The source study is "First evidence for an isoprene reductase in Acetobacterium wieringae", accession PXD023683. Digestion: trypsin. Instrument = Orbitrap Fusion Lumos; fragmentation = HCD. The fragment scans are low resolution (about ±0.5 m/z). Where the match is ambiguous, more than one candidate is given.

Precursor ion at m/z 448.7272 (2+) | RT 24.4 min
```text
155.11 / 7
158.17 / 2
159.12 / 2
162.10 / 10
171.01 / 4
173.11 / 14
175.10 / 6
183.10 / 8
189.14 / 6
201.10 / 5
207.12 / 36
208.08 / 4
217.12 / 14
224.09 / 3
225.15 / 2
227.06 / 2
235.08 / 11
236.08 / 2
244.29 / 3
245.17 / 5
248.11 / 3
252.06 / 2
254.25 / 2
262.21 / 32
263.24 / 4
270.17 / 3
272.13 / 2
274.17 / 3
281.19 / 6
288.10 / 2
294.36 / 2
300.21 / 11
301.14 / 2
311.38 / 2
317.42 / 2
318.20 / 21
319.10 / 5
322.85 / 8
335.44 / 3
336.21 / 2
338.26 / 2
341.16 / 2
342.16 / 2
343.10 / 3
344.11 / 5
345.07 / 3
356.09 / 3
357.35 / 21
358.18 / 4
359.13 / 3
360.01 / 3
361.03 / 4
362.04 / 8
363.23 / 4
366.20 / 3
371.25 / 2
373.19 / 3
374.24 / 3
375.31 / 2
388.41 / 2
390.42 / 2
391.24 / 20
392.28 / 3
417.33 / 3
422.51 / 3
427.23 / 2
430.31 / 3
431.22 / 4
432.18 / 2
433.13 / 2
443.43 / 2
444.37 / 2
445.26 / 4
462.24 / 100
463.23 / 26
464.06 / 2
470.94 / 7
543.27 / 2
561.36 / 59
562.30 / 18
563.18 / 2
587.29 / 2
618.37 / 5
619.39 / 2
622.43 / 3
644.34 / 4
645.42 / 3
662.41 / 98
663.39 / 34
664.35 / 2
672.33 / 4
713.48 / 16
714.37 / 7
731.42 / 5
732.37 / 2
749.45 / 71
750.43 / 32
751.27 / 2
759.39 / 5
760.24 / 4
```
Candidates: {"FSTVAESR": "99%"}
Molecular formula: C38H61N11O14; Calculated monoisotopic mass: 895.4399 Da; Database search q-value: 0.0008; Precursor neutral mass: 895.440 Da
Peak labels:
- y1, 175.10
- a2, 207.12
- b2-18, 217.12
- b2, 235.08
- y2-17, 245.17
- y2, 262.21
- b3-18, 318.20
- y6-18^2, 322.85
- y3-18, 373.19
- y3, 391.24
- y3+i, 392.28
- b4-18, 417.33
- y4-17, 445.26
- y4, 462.24
- y4+i, 463.23
- y5, 561.36
- y5+i, 562.30
- y6-18, 644.34
- y6, 662.41
- y6+i, 663.39
- y7-18, 731.42
- y7, 749.45
- y7+i, 750.43